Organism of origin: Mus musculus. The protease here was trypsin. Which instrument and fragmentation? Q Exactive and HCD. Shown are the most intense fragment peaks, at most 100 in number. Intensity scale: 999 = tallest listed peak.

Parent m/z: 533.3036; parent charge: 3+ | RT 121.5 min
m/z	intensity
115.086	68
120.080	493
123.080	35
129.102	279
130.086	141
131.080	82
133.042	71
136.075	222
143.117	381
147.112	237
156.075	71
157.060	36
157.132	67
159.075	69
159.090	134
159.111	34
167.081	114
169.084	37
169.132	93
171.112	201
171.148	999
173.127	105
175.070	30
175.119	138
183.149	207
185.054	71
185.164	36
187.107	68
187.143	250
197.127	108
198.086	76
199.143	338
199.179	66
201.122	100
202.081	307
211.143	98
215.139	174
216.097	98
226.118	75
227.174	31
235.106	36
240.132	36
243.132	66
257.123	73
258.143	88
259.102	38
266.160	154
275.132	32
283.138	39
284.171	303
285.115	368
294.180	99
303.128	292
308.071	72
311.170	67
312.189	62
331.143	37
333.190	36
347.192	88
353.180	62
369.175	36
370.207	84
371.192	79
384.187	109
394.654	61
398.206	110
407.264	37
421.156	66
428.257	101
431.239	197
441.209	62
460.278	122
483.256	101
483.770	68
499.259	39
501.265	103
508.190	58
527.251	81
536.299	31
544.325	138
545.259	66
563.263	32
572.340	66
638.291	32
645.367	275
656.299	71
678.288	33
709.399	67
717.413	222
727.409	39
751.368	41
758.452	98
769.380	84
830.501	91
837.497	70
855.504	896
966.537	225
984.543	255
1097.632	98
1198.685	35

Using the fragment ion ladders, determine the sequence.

The neutral mass calculated from the precursor m/z 533.3036 and charge 3+ is 1596.889 Da.

Series: y; read from: C-terminus; start: water plus a proton (19.018):
y1 147.112: +128.094 = K
y2 284.171: +137.059 = H
y3 431.239: +147.068 = F
y4 544.325: +113.086 = L/I
y5 645.367: +101.042 = T
y6 758.452: +113.085 = L/I
y7 855.504: +97.052 = P
y8 984.543: +129.039 = E
y9 1097.632: +113.089 = L/I
y10 1198.685: +101.053 = T
Spacing between the final y ion and MH+: 399.21 = residues left unassigned

b ladder (N-terminus first), start = proton (1.007):
b2 199.143: +198.136 = maybe V + V
b(n) 501.265: +302.122 = residues left unassigned

Joining the ladders at b 199.143 and y 1198.685: 201.08 = perhaps N + S (order unknown)

Result: <gap 198.136><gap 201.08>TLEPLTLFHK, incomplete where a mass is shown. L = Leu or Ile.

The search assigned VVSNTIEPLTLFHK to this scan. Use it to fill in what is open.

VV accounts for the 198.136 gap (calc. 198.137).
SN accounts for the 201.08 gap (calc. 201.075).
Whole peptide: calculated 1596.888 Da, measured 1596.889.

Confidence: 99%
Fragment matches: Imm-F 120.080, y_1-H2O 129.102, y_1-NH3 130.086, y_1 147.112, internal VS-CO 159.111, a_2 171.148, internal PL-CO 183.149, internal VS 187.107, internal TI-CO 187.143, internal TI-H2O 197.127, internal NT-H2O 198.086, b_2 199.143, internal SN 202.081, internal PL 211.143, internal TI 215.139, internal NT 216.097, internal IE 243.132, y_2-H2O 266.160, y_2 284.171, internal PLT-H2O 294.180, internal SNT 303.128, internal PLT 312.189, y_7²⁺ 428.257, y_3 431.239, b_5-H2O 483.256, y_8-H2O²⁺ 483.770, b_5 501.265, y_4 544.325, internal PLTLF 572.340, y_5 645.367, internal PLTLFH 709.399, y_6 758.452, y_7-H2O 837.497, y_7 855.504, y_8-H2O 966.537, y_8 984.543, y_9 1097.632, y_10 1198.685